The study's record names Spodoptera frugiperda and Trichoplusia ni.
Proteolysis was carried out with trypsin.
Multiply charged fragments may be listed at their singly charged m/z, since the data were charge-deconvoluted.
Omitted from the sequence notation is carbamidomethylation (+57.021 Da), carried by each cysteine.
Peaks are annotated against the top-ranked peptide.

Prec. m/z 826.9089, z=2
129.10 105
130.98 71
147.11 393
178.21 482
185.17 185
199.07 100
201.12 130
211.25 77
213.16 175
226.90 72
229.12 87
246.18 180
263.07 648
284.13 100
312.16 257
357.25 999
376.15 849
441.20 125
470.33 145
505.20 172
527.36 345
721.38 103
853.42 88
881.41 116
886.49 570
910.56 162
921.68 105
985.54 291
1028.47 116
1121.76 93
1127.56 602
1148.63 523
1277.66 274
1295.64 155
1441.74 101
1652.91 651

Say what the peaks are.
y1 +K = 147.11; y3 +PI = 357.25; y4 +L = 470.33; y8 = 886.49; y11 +EYV = 1277.66; b2 +M[Oxidation]D = 263.07; b3 +I = 376.15; b4 +E = 505.20; y1-H2O = 129.10; b2-CH4SO = 199.07; b3-CH4SO = 312.16; b4-CH4SO = 441.20; DI-CO internal = 201.12; DI internal = 229.12

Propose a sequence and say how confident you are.
M[Oxidation]DIEYVATDELPIK - near certain

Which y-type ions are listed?
y1, y3, y4, y8 and y11.

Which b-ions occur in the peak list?
b2, b3 and b4.

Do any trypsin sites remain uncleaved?
No missed sites.